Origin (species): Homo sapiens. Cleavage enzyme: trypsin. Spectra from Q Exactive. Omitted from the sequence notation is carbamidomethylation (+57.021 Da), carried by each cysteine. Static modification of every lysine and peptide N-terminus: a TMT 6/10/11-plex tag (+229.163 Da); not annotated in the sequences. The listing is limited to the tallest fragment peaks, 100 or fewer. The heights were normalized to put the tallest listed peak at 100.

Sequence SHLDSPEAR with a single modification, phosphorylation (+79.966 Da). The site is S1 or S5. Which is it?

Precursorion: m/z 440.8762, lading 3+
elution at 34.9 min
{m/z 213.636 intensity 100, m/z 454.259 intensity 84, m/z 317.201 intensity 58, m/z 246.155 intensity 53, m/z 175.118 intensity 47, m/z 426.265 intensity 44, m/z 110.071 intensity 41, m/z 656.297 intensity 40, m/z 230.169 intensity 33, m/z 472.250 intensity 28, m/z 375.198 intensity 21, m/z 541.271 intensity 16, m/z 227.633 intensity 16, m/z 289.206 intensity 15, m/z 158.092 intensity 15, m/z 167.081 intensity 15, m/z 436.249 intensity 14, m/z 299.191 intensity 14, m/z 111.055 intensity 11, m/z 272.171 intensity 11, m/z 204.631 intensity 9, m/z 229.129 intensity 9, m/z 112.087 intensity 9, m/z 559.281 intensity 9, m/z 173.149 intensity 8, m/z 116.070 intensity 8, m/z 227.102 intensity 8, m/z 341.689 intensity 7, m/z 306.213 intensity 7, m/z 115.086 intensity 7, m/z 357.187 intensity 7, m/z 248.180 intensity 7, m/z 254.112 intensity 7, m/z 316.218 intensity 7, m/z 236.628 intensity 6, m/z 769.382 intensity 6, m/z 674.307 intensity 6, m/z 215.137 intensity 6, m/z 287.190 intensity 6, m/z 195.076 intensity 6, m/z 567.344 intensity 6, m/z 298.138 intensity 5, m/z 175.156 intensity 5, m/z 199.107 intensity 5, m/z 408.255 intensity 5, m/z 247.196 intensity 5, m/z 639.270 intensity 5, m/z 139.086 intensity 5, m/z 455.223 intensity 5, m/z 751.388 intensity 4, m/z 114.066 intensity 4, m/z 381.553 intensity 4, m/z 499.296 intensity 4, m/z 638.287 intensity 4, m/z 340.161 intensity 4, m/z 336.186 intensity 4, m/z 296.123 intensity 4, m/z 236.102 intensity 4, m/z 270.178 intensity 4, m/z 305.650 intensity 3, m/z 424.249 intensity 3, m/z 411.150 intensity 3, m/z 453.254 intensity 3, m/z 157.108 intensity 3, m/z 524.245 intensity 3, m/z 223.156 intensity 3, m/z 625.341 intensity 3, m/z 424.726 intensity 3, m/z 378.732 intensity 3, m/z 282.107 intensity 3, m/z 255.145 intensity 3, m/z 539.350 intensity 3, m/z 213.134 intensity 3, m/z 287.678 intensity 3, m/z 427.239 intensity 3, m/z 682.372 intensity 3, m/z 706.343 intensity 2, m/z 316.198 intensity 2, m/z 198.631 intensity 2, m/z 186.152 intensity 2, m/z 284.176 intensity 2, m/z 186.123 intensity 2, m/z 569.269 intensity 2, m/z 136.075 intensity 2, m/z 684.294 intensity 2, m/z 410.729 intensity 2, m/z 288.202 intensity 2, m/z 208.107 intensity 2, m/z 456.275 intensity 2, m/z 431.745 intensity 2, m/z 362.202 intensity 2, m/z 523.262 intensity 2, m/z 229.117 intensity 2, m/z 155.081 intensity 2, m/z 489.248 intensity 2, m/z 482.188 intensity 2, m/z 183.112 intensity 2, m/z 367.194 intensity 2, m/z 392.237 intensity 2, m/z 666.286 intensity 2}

The modification must be on S5, not on S1, to fit b2^2+ at 227.633, b1 at 317.201 and b2 at 454.259. Modification site S5, peptide SHLDS(+79.97)PEAR.

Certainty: 99%
What each peak is:
110.07  H immonium
112.09  R-NH3 immonium
157.11  y1-H2O
158.09  y1-NH3
175.12  y1
199.11  internal PE-CO
227.10  internal PE
227.63  b2^2+
229.12  internal LD
229.13  y2-NH3
230.17  whole tag
236.63  y4^2+
246.16  y2
284.18  b3^2+
289.21  a1
298.14  internal PEA
317.20  b1
341.69  b4^2+
357.19  y3-H2O
375.20  y3
424.73  b6-H3PO4^2+
426.27  a2
436.25  b2-H2O
454.26  b2
455.22  y4-NH3
472.25  y4
489.25  b7-H3PO4^2+
539.35  a3
541.27  y5-H3PO4
567.34  b3
656.30  y6-H3PO4
682.37  b4
751.39  b5-H3PO4
769.38  y7-H3PO4